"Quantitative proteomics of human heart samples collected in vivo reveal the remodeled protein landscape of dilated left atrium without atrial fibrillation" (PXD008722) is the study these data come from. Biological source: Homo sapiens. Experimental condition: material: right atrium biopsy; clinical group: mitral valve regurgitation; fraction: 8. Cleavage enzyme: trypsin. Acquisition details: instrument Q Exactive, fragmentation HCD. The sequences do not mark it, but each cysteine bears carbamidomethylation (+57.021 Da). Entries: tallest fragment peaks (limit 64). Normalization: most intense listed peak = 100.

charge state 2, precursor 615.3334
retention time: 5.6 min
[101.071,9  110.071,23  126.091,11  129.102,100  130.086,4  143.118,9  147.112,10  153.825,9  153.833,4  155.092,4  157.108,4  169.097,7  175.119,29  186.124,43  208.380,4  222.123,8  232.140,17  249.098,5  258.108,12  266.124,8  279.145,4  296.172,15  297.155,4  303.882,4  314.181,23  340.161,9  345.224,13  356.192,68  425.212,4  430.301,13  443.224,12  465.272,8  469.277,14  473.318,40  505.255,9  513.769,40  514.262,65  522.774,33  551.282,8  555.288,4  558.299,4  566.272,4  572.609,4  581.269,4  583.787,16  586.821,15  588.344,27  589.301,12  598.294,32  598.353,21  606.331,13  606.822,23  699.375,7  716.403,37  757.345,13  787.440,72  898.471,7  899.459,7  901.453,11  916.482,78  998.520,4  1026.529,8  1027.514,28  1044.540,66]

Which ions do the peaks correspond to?
916.482: y8
787.440: y7
1044.540: y9
514.262: b5
186.124: b2
473.318: y4
513.769: y9-H2O^2+
716.403: y6
522.774: y9^2+
175.119: y1
1027.514: y9-NH3
588.344: y5
314.181: b3
606.822: parent-NH3^2+
232.140: y2
586.821: y10^2+
296.172: b3-H2O
757.345: b7
345.224: y3
606.331: parent-H2O^2+
443.224: b4
258.108: int(QE)
101.071: Imm-Q
1026.529: y9-H2O
699.375: y6-NH3
169.097: b2-NH3
899.459: y8-NH3
898.471: y8-H2O
998.520: b9
297.155: b3-NH3
425.212: b4-H2O
157.108: y1-H2O

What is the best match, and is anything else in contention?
{"GKQEAQDKLGR": "almost certain, 99%"}

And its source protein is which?
Intersectin-1 (ITSN1, Q15811), residues 697 to 707.